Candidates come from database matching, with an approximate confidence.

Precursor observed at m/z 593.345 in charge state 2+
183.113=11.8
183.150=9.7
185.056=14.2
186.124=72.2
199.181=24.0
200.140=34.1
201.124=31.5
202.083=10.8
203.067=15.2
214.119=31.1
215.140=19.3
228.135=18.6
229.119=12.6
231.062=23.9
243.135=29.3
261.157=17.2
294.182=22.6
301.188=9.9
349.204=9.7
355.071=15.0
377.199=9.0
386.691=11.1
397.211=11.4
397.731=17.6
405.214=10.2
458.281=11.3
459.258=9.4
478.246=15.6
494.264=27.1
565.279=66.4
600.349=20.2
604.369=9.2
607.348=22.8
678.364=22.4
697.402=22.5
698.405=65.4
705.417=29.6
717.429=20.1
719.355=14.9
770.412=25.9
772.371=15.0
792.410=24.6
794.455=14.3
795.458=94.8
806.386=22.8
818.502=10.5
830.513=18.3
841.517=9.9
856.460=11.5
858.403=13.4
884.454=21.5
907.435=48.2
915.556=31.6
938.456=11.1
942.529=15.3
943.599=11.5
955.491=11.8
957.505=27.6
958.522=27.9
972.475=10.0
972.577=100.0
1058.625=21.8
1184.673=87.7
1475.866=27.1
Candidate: NVGPITSLTVGK (highly likely)
Formula: C52H92N14O17
Cleavages seen: 5 of 11
Source protein: Protein CFT1 (CFT1, Q06632)
Location: 507-518
Protein's organism: Saccharomyces cerevisiae
Order taken from the database: N1-V2, S7-K12
Fragment ions: 604.369 y_6; 705.417 y_7 +T; 818.502 y_8 +I; 915.556 y_9 +P; 458.281 y_9++; 972.577 y_10 +G; 214.119 b_2 +NV; 186.124 a_2

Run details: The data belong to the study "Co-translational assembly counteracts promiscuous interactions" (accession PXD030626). Sample from Saccharomyces cerevisiae. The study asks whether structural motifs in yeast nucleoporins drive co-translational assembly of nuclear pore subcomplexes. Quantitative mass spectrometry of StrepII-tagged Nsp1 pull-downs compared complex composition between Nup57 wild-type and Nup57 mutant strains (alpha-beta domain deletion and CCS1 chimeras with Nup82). Recorded for this sample: material: affinity pull-down eluate. enzyme=trypsin. Which instrument? Orbitrap Fusion Lumos. Multiply charged fragments may be listed at their singly charged m/z, since the data were charge-deconvoluted.